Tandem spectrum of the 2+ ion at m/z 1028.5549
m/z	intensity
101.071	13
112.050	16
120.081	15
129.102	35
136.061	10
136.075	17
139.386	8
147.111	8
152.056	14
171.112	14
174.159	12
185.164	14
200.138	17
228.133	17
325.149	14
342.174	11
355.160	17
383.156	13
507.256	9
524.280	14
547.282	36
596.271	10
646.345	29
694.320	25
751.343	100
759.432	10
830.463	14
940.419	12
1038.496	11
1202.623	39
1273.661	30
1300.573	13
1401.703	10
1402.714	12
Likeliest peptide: QVNLSIQAGESVAIVGASGAGK [0.90]
Formula: C87H150N26O31 | Calculated mass: 2055.0960 Da | Backbone bonds with an ion: 9 of 21 | Organism: Vibrio cholerae
Peaks accounted for: {"1202.623": "y14", "547.282": "y7", "129.102": "y1-H2O", "1273.661": "y15", "646.345": "y8", "200.138": "a2", "228.133": "b2", "325.149": "b3-NH3", "524.280": "b5-H2O", "830.463": "y10", "101.071": "a1", "342.174": "b3", "759.432": "y9", "147.111": "y1"}

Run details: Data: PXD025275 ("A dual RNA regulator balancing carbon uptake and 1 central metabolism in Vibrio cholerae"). The analysed material came from Vibrio cholerae O1 biovar El Tor str. N16961. Anti-FLAG co-immunoprecipitation from mid-log LB cultures; SP3 cleanup, reduction, alkylation, trypsin digestion; nanoLC on Acclaim PepMap C18 (50 cm) coupled to Q Exactive Plus; Proteome Discoverer SequestHT search. enzyme=trypsin. Instrument: Q Exactive Plus, HCD.